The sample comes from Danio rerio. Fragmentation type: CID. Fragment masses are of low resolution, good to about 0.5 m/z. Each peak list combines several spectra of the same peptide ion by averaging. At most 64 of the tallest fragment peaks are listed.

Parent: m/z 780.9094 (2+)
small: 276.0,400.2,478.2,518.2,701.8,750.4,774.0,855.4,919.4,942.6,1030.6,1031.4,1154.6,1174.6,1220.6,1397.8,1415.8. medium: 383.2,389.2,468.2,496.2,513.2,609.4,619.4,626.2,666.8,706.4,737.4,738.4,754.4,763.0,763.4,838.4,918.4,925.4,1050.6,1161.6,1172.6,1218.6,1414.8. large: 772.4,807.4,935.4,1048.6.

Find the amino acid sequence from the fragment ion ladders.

A neutral mass of 1559.804 Da follows from the precursor at m/z 780.9094 with charge 2+.

The y ions, taken from the C-terminus, build up from water plus a proton (19.018):
y2 276.0: +257.0 = a gap that may be A + W, or E + K/Q, or R + T (this step gives no order)
y3 389.2: +113.2 = L/I
y4 518.2: +129.0 = E
y5 619.4: +101.2 = T
y6 706.4: +87.0 = S
y7 807.4: +101.0 = T
y8 935.4: +128.0 = K/Q
y9 1048.6: +113.2 = L/I
y10 1161.6: +113.0 = L/I
y11 1218.6: +57.0 = G
Spacing between the final y ion and MH+: 342.2 = a gap that may be R + W (this step gives no order)

With a proton (1.007) as the starting point, the b ladder from the N-terminus reads:
b? 400.2: +399.2 = an unresolved gap
b? 513.2: +113.0 = L/I
b? 626.2: +113.0 = L/I
b? 754.4: +128.2 = K/Q
b? 855.4: +101.0 = T
b? 942.6: +87.2 = S
b? 1172.6: +230.0 = a gap that may be D + D, or E + T, or M + V (this step gives no order)
b? 1414.8: +242.2 = a gap that may be E + L/I, or K/Q + N (this step gives no order)
MH+ - H2O - last b ion: 128.0 = K/Q

From b 1414.8, y 276.0 and the neutral mass: 129.0 = E

That gives <342.2>GLL(K/Q)TSTELE(K/Q); these steps do not settle the rest. L is written for L/I.

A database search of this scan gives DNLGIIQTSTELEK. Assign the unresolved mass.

342.2 = DNL (calculated 342.154)
Peptide mass: 1559.804 Da (calculated).

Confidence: confident
Marked peaks: y2 = 276.0, y3 = 389.2, y4 = 518.2, y5 = 619.4, y6 = 706.4, y7 = 807.4, y8 = 935.4, y8++ = 468.2, y9 = 1048.6, y10 = 1161.6, y11 = 1218.6, b4 = 400.2, b5 = 513.2, b6 = 626.2, b7 = 754.4, b8 = 855.4, b9 = 942.6, b11 = 1172.6, b13 = 1414.8, y8-NH3 = 918.4, y9-H2O = 1030.6, b4-NH3 = 383.2, b5-NH3 = 496.2, b6-NH3 = 609.4, b7-NH3 = 737.4, b8-NH3 = 838.4, b9-NH3 = 925.4, b11-H2O = 1154.6, b13-NH3 = 1397.8, y8-NH3 M+1 = 919.4, b13 M+1 = 1415.8